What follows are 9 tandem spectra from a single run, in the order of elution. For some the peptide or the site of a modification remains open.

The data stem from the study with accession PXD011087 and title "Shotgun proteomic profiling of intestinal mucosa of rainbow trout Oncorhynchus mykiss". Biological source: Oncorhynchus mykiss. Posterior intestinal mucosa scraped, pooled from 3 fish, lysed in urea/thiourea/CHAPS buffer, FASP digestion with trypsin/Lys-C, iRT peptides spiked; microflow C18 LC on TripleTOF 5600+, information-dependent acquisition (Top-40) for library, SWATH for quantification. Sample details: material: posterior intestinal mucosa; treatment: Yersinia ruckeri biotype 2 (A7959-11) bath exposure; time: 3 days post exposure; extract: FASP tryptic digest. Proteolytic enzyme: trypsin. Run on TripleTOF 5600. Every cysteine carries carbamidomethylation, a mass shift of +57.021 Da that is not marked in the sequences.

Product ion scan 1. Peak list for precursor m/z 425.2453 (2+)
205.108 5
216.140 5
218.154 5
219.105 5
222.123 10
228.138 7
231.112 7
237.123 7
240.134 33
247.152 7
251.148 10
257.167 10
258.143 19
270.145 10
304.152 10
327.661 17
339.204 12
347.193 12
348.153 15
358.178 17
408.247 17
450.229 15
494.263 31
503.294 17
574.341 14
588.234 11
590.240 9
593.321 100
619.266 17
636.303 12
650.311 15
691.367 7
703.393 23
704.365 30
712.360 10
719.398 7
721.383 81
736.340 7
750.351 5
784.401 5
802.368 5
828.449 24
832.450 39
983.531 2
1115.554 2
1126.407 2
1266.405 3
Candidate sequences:
1) KQVFAEK	95%
Elemental formula: C39H64N10O11
Precursor error: +0.5 ppm
Source protein: Choline dehydrogenase (chdh, A0A060WR13)
Organism: Oncorhynchus mykiss
Annotated peaks: 240.134 [b2-NH3+], 258.143 [y2-H2O+], 339.204 [b3-NH3+], 347.193 [y3+], 348.153 [int FAE], 494.263 [y4+], 503.294 [b4+], 574.341 [b5+], 593.321 [y5+], 704.365 [y6-NH3+], 721.383 [y6+]

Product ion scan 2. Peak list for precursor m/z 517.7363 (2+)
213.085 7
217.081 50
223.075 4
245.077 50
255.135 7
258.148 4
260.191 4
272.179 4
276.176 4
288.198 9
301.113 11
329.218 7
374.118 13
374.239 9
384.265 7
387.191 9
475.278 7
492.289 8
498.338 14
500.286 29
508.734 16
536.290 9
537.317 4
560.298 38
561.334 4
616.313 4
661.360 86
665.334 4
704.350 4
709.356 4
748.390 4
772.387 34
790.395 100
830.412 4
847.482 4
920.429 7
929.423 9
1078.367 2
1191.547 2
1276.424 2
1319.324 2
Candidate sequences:
1) DEETGENIK	98%
Elemental formula: C41H67N11O20
Precursor error: +1.6 ppm
Annotated peaks: 217.081 [a2+], 245.077 [b2+], 301.113 [int GEN], 374.118 [b3+], 374.239 [y3+], 387.191 [y7-NH3++], 508.734 [prec-H2O++], 560.298 [y5+], 661.360 [y6+], 772.387 [y7-H2O+], 790.395 [y7+]

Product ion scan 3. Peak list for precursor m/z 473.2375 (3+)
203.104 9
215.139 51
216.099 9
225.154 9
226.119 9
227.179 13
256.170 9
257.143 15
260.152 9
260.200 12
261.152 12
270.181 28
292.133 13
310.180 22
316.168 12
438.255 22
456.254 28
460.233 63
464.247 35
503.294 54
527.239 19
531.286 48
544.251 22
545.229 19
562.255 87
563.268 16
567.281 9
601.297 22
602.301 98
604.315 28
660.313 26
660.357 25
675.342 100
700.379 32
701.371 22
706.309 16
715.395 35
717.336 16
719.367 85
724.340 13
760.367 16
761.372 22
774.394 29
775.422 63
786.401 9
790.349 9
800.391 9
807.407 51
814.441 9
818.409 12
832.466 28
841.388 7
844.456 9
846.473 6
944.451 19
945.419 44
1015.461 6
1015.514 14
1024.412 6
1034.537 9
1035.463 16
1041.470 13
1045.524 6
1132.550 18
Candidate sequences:
1) TLASTHFEPTSAR	70%
Annotated peaks: 215.139 [b2+], 257.143 [y5-H2O++], 316.168 [y3-NH3+], 456.254 [b5-H2O+], 531.286 [y5+], 602.301 [y11++], 807.407 [y7+], 944.451 [y8+], 1045.524 [y9+], 1132.550 [y10+]

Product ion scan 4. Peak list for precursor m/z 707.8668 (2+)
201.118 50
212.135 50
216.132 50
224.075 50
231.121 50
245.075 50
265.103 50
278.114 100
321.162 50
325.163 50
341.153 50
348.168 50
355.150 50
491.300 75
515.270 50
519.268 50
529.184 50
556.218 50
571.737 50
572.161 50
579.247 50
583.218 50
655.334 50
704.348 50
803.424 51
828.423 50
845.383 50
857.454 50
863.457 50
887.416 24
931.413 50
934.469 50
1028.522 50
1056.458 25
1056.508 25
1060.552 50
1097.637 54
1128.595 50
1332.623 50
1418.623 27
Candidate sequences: none found

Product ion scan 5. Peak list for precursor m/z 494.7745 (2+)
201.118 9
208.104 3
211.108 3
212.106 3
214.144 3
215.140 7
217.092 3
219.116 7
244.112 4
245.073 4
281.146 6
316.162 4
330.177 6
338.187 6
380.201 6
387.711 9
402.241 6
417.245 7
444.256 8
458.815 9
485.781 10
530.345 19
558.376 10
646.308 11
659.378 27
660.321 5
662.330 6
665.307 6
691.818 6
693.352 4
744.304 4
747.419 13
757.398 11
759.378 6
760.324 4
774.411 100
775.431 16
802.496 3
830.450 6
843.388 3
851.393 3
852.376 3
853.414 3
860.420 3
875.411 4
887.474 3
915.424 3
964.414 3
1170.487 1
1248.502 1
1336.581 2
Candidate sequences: no peptide assigned

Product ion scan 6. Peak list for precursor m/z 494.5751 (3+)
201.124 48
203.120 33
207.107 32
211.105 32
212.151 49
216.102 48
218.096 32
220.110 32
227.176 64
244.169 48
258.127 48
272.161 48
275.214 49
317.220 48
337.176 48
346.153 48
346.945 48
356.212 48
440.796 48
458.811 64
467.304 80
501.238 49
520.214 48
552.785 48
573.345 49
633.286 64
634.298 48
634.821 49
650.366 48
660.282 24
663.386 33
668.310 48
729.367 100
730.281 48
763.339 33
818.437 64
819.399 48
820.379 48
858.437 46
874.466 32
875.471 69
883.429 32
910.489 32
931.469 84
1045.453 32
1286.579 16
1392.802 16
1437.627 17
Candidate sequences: no peptide assigned

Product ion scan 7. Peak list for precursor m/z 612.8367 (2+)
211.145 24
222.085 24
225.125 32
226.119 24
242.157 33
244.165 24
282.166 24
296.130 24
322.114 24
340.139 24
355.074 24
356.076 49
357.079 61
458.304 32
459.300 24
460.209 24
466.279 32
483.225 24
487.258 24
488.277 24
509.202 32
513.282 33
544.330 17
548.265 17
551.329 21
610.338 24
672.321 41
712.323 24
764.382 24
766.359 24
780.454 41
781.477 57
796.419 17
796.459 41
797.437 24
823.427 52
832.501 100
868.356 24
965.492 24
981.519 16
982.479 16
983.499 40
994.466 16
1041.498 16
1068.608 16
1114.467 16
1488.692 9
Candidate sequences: no reliable match

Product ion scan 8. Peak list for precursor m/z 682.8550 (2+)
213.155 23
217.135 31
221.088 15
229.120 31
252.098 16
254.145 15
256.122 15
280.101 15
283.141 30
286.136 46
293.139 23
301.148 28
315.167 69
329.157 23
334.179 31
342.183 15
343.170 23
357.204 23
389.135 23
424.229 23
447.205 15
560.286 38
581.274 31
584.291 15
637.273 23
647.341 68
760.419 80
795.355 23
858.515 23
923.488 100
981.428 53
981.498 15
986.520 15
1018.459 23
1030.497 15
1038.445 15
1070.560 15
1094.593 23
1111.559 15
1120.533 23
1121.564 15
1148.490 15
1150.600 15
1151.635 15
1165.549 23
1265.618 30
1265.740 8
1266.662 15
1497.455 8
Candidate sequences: no peptide assigned

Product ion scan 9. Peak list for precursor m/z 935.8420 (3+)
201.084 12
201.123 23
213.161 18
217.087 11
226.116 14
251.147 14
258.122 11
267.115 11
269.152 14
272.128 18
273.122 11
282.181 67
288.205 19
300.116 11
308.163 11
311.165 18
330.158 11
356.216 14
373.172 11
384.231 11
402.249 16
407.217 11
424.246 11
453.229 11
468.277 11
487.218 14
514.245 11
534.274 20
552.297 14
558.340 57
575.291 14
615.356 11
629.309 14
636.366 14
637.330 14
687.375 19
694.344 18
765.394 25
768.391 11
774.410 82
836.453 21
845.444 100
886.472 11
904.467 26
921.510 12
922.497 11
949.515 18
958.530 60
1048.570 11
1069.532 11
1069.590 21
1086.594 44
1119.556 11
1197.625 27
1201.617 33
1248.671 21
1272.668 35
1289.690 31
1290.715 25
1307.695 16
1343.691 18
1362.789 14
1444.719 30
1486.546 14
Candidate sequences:
1) VTVIGAGVTLHEALTAADQLASEGVNIR	99%
Elemental formula: C121H205N35O41
Precursor error: +0.3 ppm
Annotated peaks: 201.123 [b2+], 213.161 [int VI], 282.181 [b3-H2O+], 288.205 [y2+], 373.172 [int SEGV], 402.249 [y3+], 558.340 [y5+], 687.375 [y6+], 774.410 [y7+], 845.444 [y8+], 958.530 [y9+], 1086.594 [y10+], 1201.617 [y11+], 1248.671 [b13+], 1272.668 [y12+], 1307.695 [b27-NH3++], 1343.691 [y13+], 1444.719 [y14+]